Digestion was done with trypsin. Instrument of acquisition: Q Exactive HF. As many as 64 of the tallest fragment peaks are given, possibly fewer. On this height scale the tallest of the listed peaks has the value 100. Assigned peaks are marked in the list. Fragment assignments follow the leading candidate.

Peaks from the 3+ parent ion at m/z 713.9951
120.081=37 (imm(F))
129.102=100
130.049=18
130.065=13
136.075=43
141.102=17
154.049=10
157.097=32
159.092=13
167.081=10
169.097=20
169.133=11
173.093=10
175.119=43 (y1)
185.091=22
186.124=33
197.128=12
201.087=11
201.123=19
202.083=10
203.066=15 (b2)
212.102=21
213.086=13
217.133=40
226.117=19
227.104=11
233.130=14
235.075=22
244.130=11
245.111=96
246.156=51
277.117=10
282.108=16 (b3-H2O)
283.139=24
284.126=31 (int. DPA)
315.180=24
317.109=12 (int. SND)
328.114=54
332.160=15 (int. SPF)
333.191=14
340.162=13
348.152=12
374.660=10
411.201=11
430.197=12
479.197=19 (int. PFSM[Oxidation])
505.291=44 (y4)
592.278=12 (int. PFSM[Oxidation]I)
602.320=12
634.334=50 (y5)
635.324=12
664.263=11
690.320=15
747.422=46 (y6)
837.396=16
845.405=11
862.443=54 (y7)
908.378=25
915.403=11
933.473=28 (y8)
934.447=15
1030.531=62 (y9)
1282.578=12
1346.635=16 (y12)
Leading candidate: DSPFSM[Oxidation]ISNDPADIEAMKR (prob. 99%)
Mods: oxidation on M6 | Formula: C89H142N24O33S2 | Calculated monoisotopic mass: 2138.9613 Da | Precursor error: +1.0 ppm | Matched intensity: 33% | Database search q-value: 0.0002 | Precursor neutral mass: 2138.963 Da